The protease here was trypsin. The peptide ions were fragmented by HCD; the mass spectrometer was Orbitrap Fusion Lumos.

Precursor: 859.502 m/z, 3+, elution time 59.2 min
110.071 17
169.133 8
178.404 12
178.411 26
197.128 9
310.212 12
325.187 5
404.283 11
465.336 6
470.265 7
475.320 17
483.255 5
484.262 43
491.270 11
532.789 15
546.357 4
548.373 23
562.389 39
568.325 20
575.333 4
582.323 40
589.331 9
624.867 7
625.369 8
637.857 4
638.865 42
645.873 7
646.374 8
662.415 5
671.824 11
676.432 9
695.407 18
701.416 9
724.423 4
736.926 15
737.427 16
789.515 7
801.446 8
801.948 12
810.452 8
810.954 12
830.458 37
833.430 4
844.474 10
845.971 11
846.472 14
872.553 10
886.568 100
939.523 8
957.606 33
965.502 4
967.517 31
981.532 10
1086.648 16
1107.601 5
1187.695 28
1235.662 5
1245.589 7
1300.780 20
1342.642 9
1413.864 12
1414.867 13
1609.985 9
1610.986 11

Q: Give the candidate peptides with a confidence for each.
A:
1) [TMTpro]-VAPEEHPILLTEAPLNPK[TMTpro] 99%

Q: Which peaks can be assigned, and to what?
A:
y_2: 548.373
y_3: 662.415
y_5: 872.553
y_12: 1609.985
b_1: 404.283
b_2: 475.320
b_4: 701.416
b_5: 830.458
b_6: 967.517
b_6^2+: 484.262
b_7^2+: 532.789
b_8^2+: 589.331
b_9^2+: 645.873
a_6: 939.523
internal PLN: 325.187
imm. H: 110.071
b_9^2+ M+1: 646.374
y_12 M+1: 1610.986

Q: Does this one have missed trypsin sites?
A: None present.

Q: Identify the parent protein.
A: Putative beta-actin-like protein 3 (POTEKP, Q9BYX7), residues 96 to 113; it is shared, with other genes numbering 3.